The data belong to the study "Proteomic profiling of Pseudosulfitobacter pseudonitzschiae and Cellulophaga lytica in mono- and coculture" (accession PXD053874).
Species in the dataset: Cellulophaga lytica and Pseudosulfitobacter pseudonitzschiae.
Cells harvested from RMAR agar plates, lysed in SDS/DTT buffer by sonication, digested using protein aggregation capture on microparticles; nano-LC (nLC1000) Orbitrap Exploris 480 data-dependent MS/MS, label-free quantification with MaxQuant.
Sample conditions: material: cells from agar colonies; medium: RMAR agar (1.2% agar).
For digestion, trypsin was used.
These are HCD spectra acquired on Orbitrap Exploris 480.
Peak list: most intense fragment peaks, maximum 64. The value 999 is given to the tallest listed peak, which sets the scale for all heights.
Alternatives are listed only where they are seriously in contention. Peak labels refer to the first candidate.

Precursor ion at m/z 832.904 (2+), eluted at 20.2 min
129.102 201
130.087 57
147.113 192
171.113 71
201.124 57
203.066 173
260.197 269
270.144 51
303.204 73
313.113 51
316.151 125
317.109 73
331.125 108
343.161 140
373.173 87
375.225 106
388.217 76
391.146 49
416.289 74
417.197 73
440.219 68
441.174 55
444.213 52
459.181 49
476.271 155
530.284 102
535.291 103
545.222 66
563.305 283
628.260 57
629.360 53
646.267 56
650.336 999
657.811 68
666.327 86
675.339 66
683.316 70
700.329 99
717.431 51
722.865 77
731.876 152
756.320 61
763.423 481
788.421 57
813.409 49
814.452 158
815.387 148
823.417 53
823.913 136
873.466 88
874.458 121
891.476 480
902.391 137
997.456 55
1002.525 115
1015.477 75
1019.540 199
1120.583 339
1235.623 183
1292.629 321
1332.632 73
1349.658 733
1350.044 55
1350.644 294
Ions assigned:
| m/z | ion |
|---|---|
| 129.102 | y1-H2O |
| 130.087 | y1-NH3 |
| 147.113 | y1 |
| 171.113 | IG internal |
| 201.124 | IS internal |
| 203.066 | b2 |
| 260.197 | y2 |
| 316.151 | b3 |
| 331.125 | GGDT internal |
| 343.161 | DIGG internal |
| 373.173 | b4 |
| 375.225 | y3 |
| 391.146 | SSTD internal |
| 417.197 | STDI internal |
| 476.271 | y4 |
| 545.222 | b6 |
| 563.305 | y5 |
| 628.260 | b7-H2O |
| 646.267 | b7 |
| 650.336 | y6 |
| 666.327 | y13-H2O++ |
| 675.339 | y13++ |
| 722.865 | y14-H2O++ |
| 731.876 | y14++ |
| 756.320 | b8-H2O |
| 763.423 | y7 |
| 873.466 | y8-H2O |
| 874.458 | y8-NH3 |
| 891.476 | y8 |
| 902.391 | b9 |
| 997.456 | b10-H2O |
| 1002.525 | y9-NH3 |
| 1015.477 | b10 |
| 1019.540 | y9 |
| 1120.583 | y10 |
| 1235.623 | y11 |
| 1292.629 | y12 |
| 1332.632 | y13-NH3 |
| 1349.658 | y13 |
Peptide: SDIGGDTQQISSTDIK 0.99
PTMs: none
Molecular formula: C67H113N19O30
Theoretical neutral mass: 1663.7901 Da
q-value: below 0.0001
From protein: DNA helicase PriA (Celly_1133, F0RFL3)
Residues: 279-294
Species: Cellulophaga lytica
Neutral mass: 1663.793 Da